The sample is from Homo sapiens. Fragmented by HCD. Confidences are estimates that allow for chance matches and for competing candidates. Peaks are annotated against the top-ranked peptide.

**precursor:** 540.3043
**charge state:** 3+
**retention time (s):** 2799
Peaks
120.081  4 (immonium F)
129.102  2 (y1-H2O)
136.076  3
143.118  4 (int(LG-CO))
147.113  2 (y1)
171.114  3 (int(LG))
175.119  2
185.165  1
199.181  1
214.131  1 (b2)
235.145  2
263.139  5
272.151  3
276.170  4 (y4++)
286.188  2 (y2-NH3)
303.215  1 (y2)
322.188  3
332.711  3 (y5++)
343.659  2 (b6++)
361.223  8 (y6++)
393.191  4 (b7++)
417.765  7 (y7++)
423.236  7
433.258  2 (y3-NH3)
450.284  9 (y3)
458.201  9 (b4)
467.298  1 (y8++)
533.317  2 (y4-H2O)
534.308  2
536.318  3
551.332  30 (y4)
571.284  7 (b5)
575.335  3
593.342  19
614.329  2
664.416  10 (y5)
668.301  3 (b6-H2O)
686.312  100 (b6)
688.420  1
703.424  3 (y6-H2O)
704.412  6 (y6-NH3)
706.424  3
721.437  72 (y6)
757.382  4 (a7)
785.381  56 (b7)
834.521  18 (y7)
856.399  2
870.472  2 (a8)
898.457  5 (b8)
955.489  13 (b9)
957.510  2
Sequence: GREDLDVLGLTFRK [99%]
Elemental formula: C71H119N21O22; Matched intensity: 86%; Cleavages seen: 11 of 13; Source protein: Beta-arrestin-1 (ARRB1, P49407); Protein positions: 64-77; Organism: Homo sapiens